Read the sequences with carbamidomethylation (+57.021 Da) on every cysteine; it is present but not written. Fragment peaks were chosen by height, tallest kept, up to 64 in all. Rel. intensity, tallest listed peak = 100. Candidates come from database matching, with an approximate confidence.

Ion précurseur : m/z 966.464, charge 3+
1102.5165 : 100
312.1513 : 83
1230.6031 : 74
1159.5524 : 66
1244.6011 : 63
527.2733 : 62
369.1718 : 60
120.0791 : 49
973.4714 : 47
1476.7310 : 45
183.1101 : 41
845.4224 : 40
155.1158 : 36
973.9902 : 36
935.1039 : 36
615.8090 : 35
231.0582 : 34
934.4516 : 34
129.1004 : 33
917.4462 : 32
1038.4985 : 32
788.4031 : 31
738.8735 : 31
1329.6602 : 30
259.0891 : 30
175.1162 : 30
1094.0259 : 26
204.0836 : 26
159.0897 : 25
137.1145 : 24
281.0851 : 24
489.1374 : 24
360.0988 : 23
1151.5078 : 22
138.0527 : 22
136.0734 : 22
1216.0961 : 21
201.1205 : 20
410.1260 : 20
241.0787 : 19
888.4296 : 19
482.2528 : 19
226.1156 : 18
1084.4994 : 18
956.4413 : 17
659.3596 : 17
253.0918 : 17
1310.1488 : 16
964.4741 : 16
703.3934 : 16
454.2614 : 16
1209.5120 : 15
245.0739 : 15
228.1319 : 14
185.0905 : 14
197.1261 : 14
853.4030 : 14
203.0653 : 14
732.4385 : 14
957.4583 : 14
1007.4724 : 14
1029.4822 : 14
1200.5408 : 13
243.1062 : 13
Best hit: S[Phospho]LEGLNQELEEVFVKEQGEEELLR
P(correct): 99%
Competing matches: nothing close
Elemental formula: C122H198N31O48P
Bond coverage: 16 of 23
Neutral mass: 2896.370 Da
Peak assignments:
imm(F)	120.08
y1	175.12
b2-H3PO4	183.11
internal LN	228.13
internal EE-H2O	241.08
internal NQ	243.11
a2	253.09
internal EE	259.09
b2	281.09
b3-H3PO4	312.15
b4-H3PO4	369.17
b3	410.13
b5-H3PO4	482.25
y10²⁺	615.81
y5	659.36
y12²⁺	738.87
y6	788.40
y7	845.42
b8-H3PO4	853.40
y15²⁺	917.45
y8-NH3	956.44
y8-NH3 13C	957.46
y8	973.47
y16²⁺	973.99
y17-H2O²⁺	1029.48
y17²⁺	1038.50
y9-H2O	1084.50
y18-NH3²⁺	1094.03
y9	1102.52
y19²⁺	1159.55
y20²⁺	1216.10
y10	1230.60
y21²⁺	1244.60
y11	1329.66
y12	1476.73

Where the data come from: The sample under study is from Homo sapiens. Note that the instrument was Orbitrap Fusion.